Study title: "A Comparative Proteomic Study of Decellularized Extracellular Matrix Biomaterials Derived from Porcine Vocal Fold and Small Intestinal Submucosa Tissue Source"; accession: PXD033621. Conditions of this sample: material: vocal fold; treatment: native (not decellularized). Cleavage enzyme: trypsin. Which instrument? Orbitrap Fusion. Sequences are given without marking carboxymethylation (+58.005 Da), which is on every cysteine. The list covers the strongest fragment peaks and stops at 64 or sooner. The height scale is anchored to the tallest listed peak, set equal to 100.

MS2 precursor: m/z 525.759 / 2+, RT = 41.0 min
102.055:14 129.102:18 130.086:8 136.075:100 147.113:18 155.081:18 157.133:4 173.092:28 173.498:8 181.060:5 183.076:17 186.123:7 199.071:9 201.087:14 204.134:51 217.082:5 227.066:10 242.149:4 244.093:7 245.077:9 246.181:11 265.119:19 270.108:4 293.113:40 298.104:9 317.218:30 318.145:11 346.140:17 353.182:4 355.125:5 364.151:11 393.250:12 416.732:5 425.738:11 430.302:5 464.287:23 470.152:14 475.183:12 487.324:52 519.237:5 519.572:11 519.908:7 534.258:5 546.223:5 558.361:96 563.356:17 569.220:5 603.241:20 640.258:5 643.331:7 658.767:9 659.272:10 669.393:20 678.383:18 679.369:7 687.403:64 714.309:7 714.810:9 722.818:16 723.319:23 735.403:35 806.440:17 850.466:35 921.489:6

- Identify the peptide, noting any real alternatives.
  {"EDAGDVAFVK": "almost certain, 99%"}

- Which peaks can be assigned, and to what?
  147.113 y1, 246.181 y2, 393.250 y3, 464.287 y4, 563.356 y5, 678.383 y6, 735.403 y7, 806.440 y8, 245.077 b2, 129.102 y1-H2O, 130.086 y1-NH3, 227.066 b2-H2O, 298.104 b3-H2O, 355.125 b4-H2O, 470.152 b5-H2O, 569.220 b6-H2O, 640.258 b7-H2O, 102.055 a1, 217.082 a2, 244.093 int. DAG
Another precursor seems to contribute: EAYEAGLIGK, charge 2, m/z 525.78; its peaks: 201.087 b2, 204.134 y2, 317.218 y3, 364.151 b3, 430.302 y4, 487.324 y5, 558.361 y6, 687.403 y7, 850.466 y8